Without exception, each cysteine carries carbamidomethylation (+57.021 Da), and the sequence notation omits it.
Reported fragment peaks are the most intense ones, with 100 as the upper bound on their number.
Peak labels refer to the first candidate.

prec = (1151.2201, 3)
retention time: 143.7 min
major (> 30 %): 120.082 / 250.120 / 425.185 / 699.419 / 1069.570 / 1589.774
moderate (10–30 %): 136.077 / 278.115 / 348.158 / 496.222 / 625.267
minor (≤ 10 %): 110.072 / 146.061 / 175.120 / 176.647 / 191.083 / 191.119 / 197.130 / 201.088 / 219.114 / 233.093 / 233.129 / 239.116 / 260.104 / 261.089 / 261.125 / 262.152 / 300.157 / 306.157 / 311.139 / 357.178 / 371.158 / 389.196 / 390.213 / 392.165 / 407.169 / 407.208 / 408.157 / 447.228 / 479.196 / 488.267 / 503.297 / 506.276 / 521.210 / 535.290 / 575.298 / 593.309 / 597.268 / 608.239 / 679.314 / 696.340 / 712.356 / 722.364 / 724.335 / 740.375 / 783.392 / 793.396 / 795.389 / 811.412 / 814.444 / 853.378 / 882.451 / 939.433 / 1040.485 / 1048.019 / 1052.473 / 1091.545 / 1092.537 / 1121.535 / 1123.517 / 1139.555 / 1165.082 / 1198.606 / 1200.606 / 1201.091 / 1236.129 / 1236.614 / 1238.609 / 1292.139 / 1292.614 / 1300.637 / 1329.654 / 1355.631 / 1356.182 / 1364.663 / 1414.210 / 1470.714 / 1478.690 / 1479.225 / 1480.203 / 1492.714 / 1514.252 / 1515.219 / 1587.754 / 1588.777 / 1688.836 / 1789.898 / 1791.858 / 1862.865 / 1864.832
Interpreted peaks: Imm-H = 110.072, Imm-F = 120.082, Imm-Y = 136.077, y1 = 175.120, FA-CO internal = 191.119, VP internal = 197.130, AE internal = 201.088, FA internal = 219.114, PY-CO internal = 233.129, HT internal = 239.116, a2 = 250.120, b2-H2O = 260.104, b2-NH3 = 261.089, PY internal = 261.125, y2 = 262.152, b2 = 278.115, AEV internal = 300.157, PAH internal = 306.157, YF internal = 311.139, FAE internal = 348.158, VEQ internal = 357.178, PSAD internal = 371.158, y3 = 390.213, PYM internal = 392.165, b3-H2O = 407.169, PAHT internal = 407.208, b3-NH3 = 408.157, b3 = 425.185, FAEV internal = 447.228, b4-NH3 = 479.196, b4 = 496.222, y4 = 503.297, PAHTV internal = 506.276, PYME internal = 521.210, y10 2+ = 535.290, a5 = 597.268, b5-NH3 = 608.239, b5 = 625.267, a6 = 696.340, y6 = 699.419, b6 = 724.335, y14 2+ = 795.389, y7 = 814.444, b7 = 853.378, y19 2+ = 1048.019, b9 = 1052.473, y10 = 1069.570, y20 2+ = 1091.545, b10 = 1123.517, y21 2+ = 1165.082, y11 = 1198.606, y22 2+ = 1200.606, y23 2+ = 1236.129, y12 = 1329.654, y25 2+ = 1364.663, y26 2+ = 1414.210, y13 = 1492.714, y28 2+ = 1514.252, y29 2+ = 1587.754, y14 = 1589.774, y15 = 1688.836, y16 = 1789.898, b17 = 1862.865
Best candidate: NYFAEVEQAAFSPAHTVPYMEPSADPVLQSR (prob. 99%)
Precursor error: +5.6 ppm | Explained intensity: 81% | Protein match: Peroxisomal catalase (CAT1, O13289) | Position in protein: 302-332 | Species: Candida albicans | Precursor neutral mass: 3450.638 Da | Order taken from the database: N1-Y2, P13-H15, P22-A24, P26-V27

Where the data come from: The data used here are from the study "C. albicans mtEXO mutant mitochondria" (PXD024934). Species: Candida albicans. Conditions of this sample: material: isolated mitochondria; extract: FASP trypsin digest. Protease for the digest: trypsin. Note that the data were acquired on LTQ Orbitrap Elite with HCD fragmentation.